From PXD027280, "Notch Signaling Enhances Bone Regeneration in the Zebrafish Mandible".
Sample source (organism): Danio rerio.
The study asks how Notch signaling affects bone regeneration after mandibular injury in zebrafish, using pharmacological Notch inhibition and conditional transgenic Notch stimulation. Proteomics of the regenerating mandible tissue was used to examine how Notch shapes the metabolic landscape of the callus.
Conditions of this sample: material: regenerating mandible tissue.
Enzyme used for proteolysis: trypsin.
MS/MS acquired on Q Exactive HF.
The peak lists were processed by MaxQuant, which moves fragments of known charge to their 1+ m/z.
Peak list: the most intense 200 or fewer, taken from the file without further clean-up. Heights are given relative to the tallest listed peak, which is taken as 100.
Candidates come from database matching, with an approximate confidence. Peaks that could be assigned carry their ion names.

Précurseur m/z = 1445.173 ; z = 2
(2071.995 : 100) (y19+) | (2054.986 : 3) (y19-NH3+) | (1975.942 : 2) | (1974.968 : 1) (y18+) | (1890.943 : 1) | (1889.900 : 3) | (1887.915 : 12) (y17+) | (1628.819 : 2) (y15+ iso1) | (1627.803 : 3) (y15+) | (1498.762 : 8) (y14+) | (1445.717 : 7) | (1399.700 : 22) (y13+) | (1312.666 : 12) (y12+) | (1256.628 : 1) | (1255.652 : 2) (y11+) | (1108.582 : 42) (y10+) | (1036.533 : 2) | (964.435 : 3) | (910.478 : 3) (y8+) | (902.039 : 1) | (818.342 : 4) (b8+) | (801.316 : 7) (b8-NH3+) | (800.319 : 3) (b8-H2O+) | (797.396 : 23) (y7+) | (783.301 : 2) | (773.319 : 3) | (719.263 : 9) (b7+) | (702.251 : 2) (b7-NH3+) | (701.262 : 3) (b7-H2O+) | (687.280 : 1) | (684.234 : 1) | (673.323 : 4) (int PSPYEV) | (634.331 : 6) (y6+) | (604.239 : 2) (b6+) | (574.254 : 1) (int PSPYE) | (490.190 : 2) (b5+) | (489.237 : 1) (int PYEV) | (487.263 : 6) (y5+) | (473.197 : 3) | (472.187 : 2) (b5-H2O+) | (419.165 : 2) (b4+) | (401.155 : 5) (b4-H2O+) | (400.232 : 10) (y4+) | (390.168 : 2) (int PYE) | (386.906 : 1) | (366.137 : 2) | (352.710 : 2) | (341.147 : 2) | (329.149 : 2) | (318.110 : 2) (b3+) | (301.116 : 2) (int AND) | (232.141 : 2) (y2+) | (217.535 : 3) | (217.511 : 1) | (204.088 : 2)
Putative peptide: MDATANDVPSPYEVSGFPTIYFSPAGR
Probability: 0.99
Mods: none
Molecular formula: C130H189N31O42S
Theoretical neutral mass: 2888.3327 Da
Matched intensity: 87%
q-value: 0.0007
Protein match: Protein disulfide-isomerase (pdia3, A0A8M1NXI0)
Species: Danio rerio
Order not shown by the fragments: M1-A3, P11-Y12, P18-T19, P24-A25, G26-R27